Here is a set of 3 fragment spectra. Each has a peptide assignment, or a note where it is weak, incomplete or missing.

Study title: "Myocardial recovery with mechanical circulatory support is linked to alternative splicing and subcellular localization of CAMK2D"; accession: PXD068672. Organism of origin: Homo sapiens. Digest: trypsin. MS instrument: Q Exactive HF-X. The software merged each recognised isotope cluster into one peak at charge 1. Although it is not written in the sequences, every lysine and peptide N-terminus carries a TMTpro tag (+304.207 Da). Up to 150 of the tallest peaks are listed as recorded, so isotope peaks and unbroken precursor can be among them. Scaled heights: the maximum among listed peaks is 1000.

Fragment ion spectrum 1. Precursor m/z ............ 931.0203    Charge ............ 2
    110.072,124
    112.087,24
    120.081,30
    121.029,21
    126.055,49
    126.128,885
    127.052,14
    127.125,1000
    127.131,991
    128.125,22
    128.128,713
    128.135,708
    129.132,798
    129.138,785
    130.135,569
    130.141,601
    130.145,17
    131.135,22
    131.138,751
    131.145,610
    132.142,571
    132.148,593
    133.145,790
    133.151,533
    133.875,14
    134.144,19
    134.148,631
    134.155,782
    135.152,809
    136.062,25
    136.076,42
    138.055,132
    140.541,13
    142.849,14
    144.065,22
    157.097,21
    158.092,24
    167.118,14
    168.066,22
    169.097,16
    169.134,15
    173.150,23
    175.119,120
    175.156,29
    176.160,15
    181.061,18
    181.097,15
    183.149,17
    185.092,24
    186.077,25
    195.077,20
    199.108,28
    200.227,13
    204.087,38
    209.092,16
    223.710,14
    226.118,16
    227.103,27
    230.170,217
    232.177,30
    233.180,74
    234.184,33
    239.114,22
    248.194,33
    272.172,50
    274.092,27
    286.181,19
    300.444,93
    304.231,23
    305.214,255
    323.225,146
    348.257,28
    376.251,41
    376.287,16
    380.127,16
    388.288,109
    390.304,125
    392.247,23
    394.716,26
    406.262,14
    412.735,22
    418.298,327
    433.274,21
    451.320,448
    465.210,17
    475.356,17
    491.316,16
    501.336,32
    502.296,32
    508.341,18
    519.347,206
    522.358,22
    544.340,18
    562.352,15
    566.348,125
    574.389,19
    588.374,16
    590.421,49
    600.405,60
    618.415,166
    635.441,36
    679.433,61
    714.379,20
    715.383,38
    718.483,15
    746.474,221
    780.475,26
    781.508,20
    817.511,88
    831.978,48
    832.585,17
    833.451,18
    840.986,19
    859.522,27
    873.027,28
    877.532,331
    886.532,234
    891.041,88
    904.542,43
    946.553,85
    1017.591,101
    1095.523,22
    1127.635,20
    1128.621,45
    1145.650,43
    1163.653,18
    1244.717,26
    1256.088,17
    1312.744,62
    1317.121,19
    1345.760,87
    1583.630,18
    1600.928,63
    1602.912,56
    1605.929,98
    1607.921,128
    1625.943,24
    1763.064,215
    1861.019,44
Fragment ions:
ion	m/z
reporter	126.128
reporter	127.125
reporter	127.131
reporter	128.125
reporter	128.128
reporter	128.135
reporter	129.132
reporter	129.138
reporter	130.135
reporter	130.141
reporter	130.145
reporter	131.135
reporter	131.138
reporter	131.145
reporter	132.142
reporter	132.148
reporter	133.145
reporter	133.151
reporter	134.144
reporter	134.148
reporter	134.155
reporter	135.152
internal PT-H2O	181.097
internal PT	199.108
intact tag	305.214
a_1	390.304
b_1	418.298
y_1	451.320
b_2-H2O	501.336
b_2	519.347
y_2	566.348
a_3	590.421
b_3-H2O	600.405
b_3	618.415
y_3	679.433
a_4	718.483
b_4	746.474
y_4	780.475
b_5	817.511
y_5-H2O	859.522
y_5	877.532
b_6-H3PO4	886.532
y_6-H3PO4	946.553
y_7-H3PO4	1017.591
y_8-H3PO4	1145.650
y_9-H3PO4	1244.717
b_10-H3PO4	1312.744
y_10-H3PO4	1345.760
Putative peptide: ITVQAS(+79.97)PTLDK (prob. 99%)
Formula: C67[13C]14H140N15[15N]4O27P
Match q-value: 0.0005
Residues the ladder does not order: none

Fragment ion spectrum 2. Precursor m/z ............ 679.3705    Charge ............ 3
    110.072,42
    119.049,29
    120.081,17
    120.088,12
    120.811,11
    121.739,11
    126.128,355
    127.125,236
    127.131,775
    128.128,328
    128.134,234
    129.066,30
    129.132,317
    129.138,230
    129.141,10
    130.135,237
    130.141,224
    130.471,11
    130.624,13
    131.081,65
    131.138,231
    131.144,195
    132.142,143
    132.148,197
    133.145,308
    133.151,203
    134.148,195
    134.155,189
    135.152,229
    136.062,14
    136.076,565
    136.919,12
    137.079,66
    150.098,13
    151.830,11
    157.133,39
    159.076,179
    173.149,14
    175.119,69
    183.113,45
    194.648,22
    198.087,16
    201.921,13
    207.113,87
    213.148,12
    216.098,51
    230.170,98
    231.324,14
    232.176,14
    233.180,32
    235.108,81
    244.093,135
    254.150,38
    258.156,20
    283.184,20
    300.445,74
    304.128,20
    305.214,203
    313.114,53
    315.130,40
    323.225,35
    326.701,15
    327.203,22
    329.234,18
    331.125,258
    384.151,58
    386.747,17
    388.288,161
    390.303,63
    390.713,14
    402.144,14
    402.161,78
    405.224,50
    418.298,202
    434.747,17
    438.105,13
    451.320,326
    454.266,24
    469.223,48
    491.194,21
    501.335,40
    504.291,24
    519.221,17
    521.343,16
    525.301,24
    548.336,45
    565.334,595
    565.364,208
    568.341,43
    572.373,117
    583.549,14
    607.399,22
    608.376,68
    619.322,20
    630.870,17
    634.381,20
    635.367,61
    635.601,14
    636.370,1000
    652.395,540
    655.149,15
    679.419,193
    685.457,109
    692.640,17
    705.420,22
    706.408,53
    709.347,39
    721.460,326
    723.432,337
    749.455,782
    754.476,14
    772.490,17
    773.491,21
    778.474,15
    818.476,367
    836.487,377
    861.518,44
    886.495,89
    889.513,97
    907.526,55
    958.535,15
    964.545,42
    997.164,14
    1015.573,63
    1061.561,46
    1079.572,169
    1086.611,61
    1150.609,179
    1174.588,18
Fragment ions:
ion	m/z
reporter	126.128
reporter	127.125
reporter	127.131
reporter	128.128
reporter	128.134
internal AG	129.066
reporter	129.132
reporter	129.138
reporter	129.141
reporter	130.135
reporter	130.141
internal SA-CO	131.081
reporter	131.138
reporter	131.144
reporter	132.142
reporter	132.148
reporter	133.145
reporter	133.151
reporter	134.148
reporter	134.155
reporter	135.152
imm Y	136.076
imm Y 13C	137.079
internal SA	159.076
internal SAG-H2O	198.087
internal AY-CO	207.113
internal SAG	216.098
internal AY	235.108
internal AGD	244.093
y_2²⁺	283.184
intact tag	305.214
internal AGDA	315.130
y_3²⁺	326.701
internal SAGD	331.125
a_1	390.303
b_1	418.298
y_5-H2O²⁺	434.747
y_1	451.320
b_2-CH4SO	501.335
y_2-NH3	548.336
b_2	565.334
y_2	565.364
b_3-CH4SO	572.373
a_3	608.376
y_3-H2O	634.381
y_3-NH3	635.367
b_3	636.370
y_3	652.395
b_4-CH4SO	685.457
y_4-H2O	705.420
y_4-NH3	706.408
a_4	721.460
y_4	723.432
b_4	749.455
b_5-CH4SO	772.490
b_5-H2O	818.476
b_5	836.487
y_5	886.495
b_6-H2O	889.513
b_6	907.526
b_7	964.545
b_8-CH4SO	1015.573
b_8-H2O	1061.561
b_8	1079.572
b_9-CH4SO	1086.611
b_9	1150.609
Putative peptide: IM(+15.99)AISAGDAYASNK (prob. 99%)
Formula: C76[13C]14H148N18[15N]4O28S
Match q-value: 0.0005
Residues the ladder does not order: none

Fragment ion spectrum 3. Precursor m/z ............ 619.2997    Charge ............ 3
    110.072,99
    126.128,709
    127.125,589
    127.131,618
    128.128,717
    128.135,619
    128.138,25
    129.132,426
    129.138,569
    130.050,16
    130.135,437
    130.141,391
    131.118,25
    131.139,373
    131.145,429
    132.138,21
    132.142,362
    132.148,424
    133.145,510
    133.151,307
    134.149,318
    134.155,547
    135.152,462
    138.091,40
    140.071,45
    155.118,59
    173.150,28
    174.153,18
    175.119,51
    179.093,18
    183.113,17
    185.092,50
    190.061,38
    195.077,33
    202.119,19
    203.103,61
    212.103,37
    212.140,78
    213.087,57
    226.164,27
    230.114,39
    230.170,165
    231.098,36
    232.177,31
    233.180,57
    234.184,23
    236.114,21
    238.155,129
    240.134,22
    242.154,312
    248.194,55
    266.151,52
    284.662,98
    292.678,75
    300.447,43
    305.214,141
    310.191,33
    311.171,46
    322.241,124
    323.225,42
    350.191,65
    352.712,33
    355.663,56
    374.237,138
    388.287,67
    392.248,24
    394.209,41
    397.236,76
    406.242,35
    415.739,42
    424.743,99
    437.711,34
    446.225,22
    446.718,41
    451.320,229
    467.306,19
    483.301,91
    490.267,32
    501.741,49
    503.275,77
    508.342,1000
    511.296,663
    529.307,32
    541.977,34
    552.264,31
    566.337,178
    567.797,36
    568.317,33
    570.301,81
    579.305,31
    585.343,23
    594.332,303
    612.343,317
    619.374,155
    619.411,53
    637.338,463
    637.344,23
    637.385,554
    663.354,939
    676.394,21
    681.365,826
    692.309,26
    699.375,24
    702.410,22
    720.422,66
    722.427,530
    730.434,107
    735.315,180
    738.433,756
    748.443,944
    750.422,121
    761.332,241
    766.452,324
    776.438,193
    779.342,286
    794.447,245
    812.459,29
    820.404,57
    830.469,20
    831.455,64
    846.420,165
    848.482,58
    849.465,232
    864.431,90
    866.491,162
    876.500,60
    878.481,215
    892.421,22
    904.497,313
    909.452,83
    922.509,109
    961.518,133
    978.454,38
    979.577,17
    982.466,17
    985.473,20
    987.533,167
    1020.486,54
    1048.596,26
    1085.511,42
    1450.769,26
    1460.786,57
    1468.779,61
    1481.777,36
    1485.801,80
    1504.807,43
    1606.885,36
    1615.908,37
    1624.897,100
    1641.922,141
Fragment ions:
ion	m/z
imm H	110.072
reporter	126.128
reporter	127.125
reporter	127.131
reporter	128.128
reporter	128.135
reporter	128.138
reporter	129.132
reporter	129.138
reporter	130.135
reporter	130.141
reporter	131.139
reporter	131.145
reporter	132.138
reporter	132.142
reporter	132.148
reporter	133.145
reporter	133.151
reporter	134.149
reporter	134.155
reporter	135.152
y_1²⁺	226.164
intact tag	305.214
y_3-H2O²⁺	310.191
b_3²⁺	355.663
b_1	392.248
y_5-H2O²⁺	424.743
b_5-H3PO4²⁺	446.718
y_1	451.320
y_2	508.342
b_2-H2O	511.296
b_2	529.307
b_3-H3PO4	612.343
y_3-H2O	619.374
y_3	637.385
b_3-H2O	692.309
y_4-H2O	720.422
y_4	738.433
b_4-H3PO4	779.342
y_5-H2O	848.482
y_5-NH3	849.465
y_5	866.491
b_5-H3PO4	892.421
y_6	979.577
b_6-H3PO4	1020.486
y_7-H3PO4	1048.596
Putative peptide: SHT(+79.97)S(+79.97)IQTEGK (prob. 60%); or S(+79.97)HTS(+79.97)IQTEGK (prob. 40%)
The site of the modification is ambiguous.